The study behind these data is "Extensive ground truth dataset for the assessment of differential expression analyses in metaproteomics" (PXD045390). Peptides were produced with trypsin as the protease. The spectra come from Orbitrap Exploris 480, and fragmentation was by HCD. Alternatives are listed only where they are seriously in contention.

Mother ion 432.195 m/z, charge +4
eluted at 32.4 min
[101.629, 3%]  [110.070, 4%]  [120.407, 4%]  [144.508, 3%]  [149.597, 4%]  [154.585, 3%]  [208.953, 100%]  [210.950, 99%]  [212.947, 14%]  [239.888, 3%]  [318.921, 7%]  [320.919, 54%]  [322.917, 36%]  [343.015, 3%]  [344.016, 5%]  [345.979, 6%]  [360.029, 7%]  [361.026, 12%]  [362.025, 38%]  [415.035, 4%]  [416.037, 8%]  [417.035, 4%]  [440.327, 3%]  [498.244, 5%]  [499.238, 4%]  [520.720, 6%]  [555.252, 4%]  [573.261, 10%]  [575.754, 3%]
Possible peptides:
  ERAESIEEM[Oxidation]HHADR 0.60
Fragment matches:
immonium H: 110.070
y4: 498.244
y8++: 520.720
b5-H2O: 555.252
b5: 573.261